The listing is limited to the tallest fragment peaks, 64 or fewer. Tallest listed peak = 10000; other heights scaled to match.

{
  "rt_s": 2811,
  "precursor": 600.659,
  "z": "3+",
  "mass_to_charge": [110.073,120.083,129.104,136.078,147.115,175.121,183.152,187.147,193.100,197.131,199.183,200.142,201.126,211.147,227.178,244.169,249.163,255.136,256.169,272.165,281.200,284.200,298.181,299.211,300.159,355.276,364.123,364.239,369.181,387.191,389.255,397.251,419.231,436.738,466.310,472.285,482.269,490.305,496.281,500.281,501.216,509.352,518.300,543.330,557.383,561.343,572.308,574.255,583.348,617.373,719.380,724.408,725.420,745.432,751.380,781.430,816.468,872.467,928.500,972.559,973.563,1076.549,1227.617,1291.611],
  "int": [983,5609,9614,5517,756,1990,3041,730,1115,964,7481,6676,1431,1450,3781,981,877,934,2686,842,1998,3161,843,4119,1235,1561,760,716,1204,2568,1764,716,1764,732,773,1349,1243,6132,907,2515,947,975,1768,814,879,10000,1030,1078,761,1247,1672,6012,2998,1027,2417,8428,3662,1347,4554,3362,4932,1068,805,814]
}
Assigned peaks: {"175.12": "y1 +R", "389.26": "y3 +TL", "490.31": "y4 +T", "561.34": "y5 +A", "724.41": "y6 +Y", "781.43": "y7 +G", "928.50": "y8 +F", "1291.61": "y11 +SEM[+15.9949]", "751.38": "y13^2+ +PL", "200.14": "b2 +AK", "299.21": "b3 +V", "509.35": "b5 +PL", "872.47": "b8 +SEM[+15.9949]", "436.74": "b8^2+", "1076.55": "b10 +FG", "543.33": "y5-18", "1227.62": "y11-64", "719.38": "y13-64^2+", "281.20": "b3-18", "183.15": "int. PL-28", "197.13": "int. VP", "201.13": "int. LS", "211.15": "int. PL", "298.18": "int. PLS", "364.12": "int. SEM[+15.9949]", "397.25": "int. VPLS", "120.08": "imm. F", "136.08": "imm. Y"}
ID: AKVPLSEM[+15.9949]FGYATTLR, probability 0.99
Modifications: oxidation on M8; Theoretical neutral mass: 1798.9288 Da; Matched intensity: 53%; Bonds covered: 10 of 15; Observed mass: 1798.955 Da; Order not fixed by the main ion series: A1-K2, P4-L5, S6-M8, T14-L15
Probable co-eluting peptide: LLGVAQVVGNTK (2+, m/z 599.87): y1 147.12, b2 227.18, b3 284.20, y4 419.23, y5 518.30, y6 617.37, y7 745.43, y8 816.47, y10 972.56

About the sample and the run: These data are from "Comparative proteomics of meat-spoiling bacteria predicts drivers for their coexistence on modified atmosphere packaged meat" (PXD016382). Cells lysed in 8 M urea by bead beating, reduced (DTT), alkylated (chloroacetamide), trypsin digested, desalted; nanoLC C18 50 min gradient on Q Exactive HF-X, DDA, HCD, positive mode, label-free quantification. The sample: material: bacterial cells; medium: meat simulation medium; time: exponential growth phase. The digesting enzyme was trypsin. Setup: Q Exactive HF-X, HCD.